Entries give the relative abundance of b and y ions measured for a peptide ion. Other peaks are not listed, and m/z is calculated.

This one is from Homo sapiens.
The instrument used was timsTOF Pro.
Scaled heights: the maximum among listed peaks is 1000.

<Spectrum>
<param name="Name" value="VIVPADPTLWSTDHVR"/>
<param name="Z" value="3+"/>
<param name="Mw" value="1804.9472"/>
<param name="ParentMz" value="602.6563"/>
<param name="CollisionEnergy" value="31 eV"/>
<mz_values>314.16 357.68 411.25 450.72 606.31 627.32 663.83 714.35 747.87 900.43 1013.52 1211.62</mz_values>
<intensity_values>424 306 153 465 688 333 132 146 1000 62 299 257</intensity_values>
<ann>"y5^2+" "y6^2+" "y3" "y7^2+" "y10^2+" "y5" "y11^2+" "y6" "y13^2+" "y7" "y8" "y10"</ann>
</Spectrum>

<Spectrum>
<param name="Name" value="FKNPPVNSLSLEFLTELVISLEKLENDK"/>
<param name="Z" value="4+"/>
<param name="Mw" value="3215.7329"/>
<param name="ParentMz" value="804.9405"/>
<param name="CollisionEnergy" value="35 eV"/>
<mz_values>342.20 376.18 390.21 399.22 538.29 765.42 815.95 875.45 884.46 946.02 988.53 1010.55 1067.09 1075.56 1110.60 1188.65 1287.72</mz_values>
<intensity_values>1000 447 487 474 895 605 526 316 540 145 671 697 605 355 842 263 132</intensity_values>
<ann>"b6^2+" "y3" "b3" "b7^2+" "y9^2+" "y13^2+" "y14^2+" "y7" "b8" "y16^2+" "y8" "y17^2+" "y18^2+" "y9" "y19^2+" "y10" "y11"</ann>
</Spectrum>

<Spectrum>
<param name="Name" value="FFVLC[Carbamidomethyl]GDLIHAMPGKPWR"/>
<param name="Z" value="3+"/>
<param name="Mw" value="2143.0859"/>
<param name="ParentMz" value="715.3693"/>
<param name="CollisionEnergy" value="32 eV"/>
<mz_values>295.14 322.19 394.21 458.25 507.30 540.28 601.80 637.32 643.37 653.37 667.33 724.35 739.39 740.42 819.41 871.46 875.95 925.48 942.50 999.02 1079.56 1192.64 1202.60 1305.72</mz_values>
<intensity_values>842 447 588 263 553 1000 412 184 88 219 298 290 395 833 649 281 930 877 298 456 263 526 167 386</intensity_values>
<ann>"b2" "y5^2+" "b3" "y3" "b4" "y9^2+" "b10^2+" "b11^2+" "y5" "y11^2+" "b5" "b6" "y13^2+" "y6" "y14^2+" "y7" "y15^2+" "y16^2+" "y8" "y17^2+" "y9" "y10" "b10" "y11"</ann>
</Spectrum>

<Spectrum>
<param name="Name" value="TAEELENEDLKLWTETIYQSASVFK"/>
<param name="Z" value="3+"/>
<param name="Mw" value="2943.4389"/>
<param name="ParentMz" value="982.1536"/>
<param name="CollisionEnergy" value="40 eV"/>
<mz_values>276.16 294.18 302.13 431.18 480.28 544.26 551.32 572.31 636.80 638.35 673.30 693.34 780.39 787.35 916.39 929.47 957.52 1031.42 1042.56 1136.58 1144.50 1154.05 1257.64 1272.65 1373.69 1385.68 1386.68 1559.77</mz_values>
<intensity_values>789 115 808 308 115 87 231 461 615 394 414 183 298 490 346 529 394 586 212 192 375 1000 221 96 183 221 212 173</intensity_values>
<ann>"y5^2+" "y2" "b3" "b4" "y4" "b5" "y5" "y10^2+" "b11^2+" "y6" "b6" "b12^2+" "y13^2+" "b7" "b8" "y8" "y16^2+" "b9" "y9" "y19^2+" "b10" "b19^2+" "y21^2+" "y11" "y12" "b12" "y23^2+" "y13"</ann>
</Spectrum>

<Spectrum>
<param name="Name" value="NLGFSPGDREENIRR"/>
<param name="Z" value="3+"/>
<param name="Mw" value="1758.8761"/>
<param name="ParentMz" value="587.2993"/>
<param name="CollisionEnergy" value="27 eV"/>
<mz_values>285.16 432.22 444.30 486.77 621.32 664.84 687.39 738.37 766.88 823.42 944.46 1073.50 1202.54</mz_values>
<intensity_values>829 533 209 886 724 448 352 448 324 1000 324 124 86</intensity_values>
<ann>"b3" "b4" "y3" "y7^2+" "y10^2+" "y11^2+" "y5" "y12^2+" "y13^2+" "y14^2+" "b9" "b10" "b11"</ann>
</Spectrum>